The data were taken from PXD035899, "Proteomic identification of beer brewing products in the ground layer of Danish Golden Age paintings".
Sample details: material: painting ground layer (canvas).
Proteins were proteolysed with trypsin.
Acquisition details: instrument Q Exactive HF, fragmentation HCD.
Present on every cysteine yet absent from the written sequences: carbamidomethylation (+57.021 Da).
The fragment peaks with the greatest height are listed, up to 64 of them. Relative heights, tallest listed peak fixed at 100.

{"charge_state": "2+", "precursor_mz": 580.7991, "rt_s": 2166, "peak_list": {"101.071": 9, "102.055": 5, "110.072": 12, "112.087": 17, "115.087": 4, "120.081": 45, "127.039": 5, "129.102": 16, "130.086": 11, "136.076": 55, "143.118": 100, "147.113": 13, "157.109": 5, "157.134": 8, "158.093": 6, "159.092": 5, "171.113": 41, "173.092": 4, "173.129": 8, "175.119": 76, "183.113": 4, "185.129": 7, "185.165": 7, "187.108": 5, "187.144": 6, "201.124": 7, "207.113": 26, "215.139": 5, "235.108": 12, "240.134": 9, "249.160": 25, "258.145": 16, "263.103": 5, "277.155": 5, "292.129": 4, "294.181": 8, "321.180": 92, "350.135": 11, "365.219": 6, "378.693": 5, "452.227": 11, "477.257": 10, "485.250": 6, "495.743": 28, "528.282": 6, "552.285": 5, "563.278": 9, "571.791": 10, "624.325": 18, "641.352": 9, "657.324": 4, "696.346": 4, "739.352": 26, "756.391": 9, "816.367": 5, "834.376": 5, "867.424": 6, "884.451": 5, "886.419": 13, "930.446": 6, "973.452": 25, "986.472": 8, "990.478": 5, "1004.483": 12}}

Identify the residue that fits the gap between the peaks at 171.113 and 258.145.
The peaks are 87.032 apart, matching serine (S) with residue mass 87.032.

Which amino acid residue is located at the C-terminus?
Arginine, R.

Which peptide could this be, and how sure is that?
GLSFDFYRR, 0.99

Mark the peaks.
imm. R-NH3: 112.087
imm. F: 120.081
imm. Y: 136.076
a(2): 143.118
y(1)-H2O: 157.109
y(1)-NH3: 158.093
b(2): 171.113
LS-CO internal: 173.129
y(1): 175.119
LS-H2O internal: 183.113
LS internal: 201.124
SF-CO internal: 207.113
SF internal: 235.108
b(3)-H2O: 240.134
b(3): 258.145
FD internal: 263.103
y(4)²⁺: 321.180
SFD internal: 350.135
y(5)²⁺: 378.693
y(6)²⁺: 452.227
y(3)-NH3: 477.257
y(7)²⁺: 495.743
y(8)²⁺: 552.285
parent-H2O²⁺: 571.791
y(4)-NH3: 624.325
y(4): 641.352
y(5)-NH3: 739.352
y(6)-NH3: 886.419
y(7)-NH3: 973.452
b(8): 986.472
y(7): 990.478

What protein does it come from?
Peroxidase (CFC21_024119, A0A9R1EG33, Triticum aestivum), residues 38 to 46; the same sequence is also encoded elsewhere (other genes: 5).

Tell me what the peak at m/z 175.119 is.
What appears at m/z 175.119 is y(1), namely the last residue (R), charge 1+.

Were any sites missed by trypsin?
missed=1; after R8.

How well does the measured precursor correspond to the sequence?
By calculation the m/z is 580.7960, which means an error of +5.3 ppm.